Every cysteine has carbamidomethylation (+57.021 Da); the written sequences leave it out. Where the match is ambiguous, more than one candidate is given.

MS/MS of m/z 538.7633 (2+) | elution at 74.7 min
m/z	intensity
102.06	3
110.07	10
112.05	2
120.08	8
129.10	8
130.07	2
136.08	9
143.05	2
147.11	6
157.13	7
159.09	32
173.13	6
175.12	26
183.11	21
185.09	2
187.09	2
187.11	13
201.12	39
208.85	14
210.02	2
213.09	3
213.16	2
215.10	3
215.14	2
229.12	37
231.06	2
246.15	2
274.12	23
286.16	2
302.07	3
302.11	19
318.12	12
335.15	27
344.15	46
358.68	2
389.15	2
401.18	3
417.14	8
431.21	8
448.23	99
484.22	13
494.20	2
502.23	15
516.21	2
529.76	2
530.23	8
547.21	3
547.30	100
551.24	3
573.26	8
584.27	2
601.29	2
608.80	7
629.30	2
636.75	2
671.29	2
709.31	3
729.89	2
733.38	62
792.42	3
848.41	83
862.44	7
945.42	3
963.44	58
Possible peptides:
#1 LDDWVLCR	high
Modifications: only the fixed ones; Elemental formula: C47H73N13O14S; Calculated mass: 1075.5121 Da; Precursor error: -0.0 ppm; Intensity explained: 79%; Bond coverage: 7 of 7; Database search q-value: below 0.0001; Observed mass: 1075.512 Da
Ions assigned:
102.06	3	?
110.07	10	?
112.05	2	?
120.08	8	?
129.10	8	?
130.07	2	?
136.08	9	?
143.05	2	?
147.11	6	?
157.13	7	?
159.09	32	immonium W
173.13	6	?
175.12	26	y1
183.11	21	?
185.09	2	?
187.09	2	?
187.11	13	?
201.12	39	a2
208.85	14	?
210.02	2	?
213.09	3	?
213.16	2	internal VL
215.10	3	?
215.14	2	?
229.12	37	b2
231.06	2	internal DD
246.15	2	?
274.12	23	internal DW-CO
286.16	2	internal WV
302.07	3	?
302.11	19	internal DW
318.12	12	y2-NH3
335.15	27	y2
344.15	46	b3
358.68	2	y5-NH3++
389.15	2	?
401.18	3	internal DWV
417.14	8	internal DDW
431.21	8	y3-NH3
448.23	99	y3
484.22	13	?
494.20	2	?
502.23	15	a4
516.21	2	internal DDWV
529.76	2	parent-H2O++
530.23	8	b4
547.21	3	?
547.30	100	y4
551.24	3	?
573.26	8	?
584.27	2	?
601.29	2	?
608.80	7	?
629.30	2	?
636.75	2	?
671.29	2	?
709.31	3	?
729.89	2	?
733.38	62	y5
792.42	3	?
848.41	83	y6
862.44	7	?
945.42	3	y7-H2O
963.44	58	y7

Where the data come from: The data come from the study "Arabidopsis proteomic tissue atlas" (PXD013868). This one is from Arabidopsis thaliana. Experimental condition: strain: Columbia-0; genotype: wild type. The proteins were cleaved with trypsin. The instrument in this experiment was Q Exactive HF; ions were fragmented by HCD.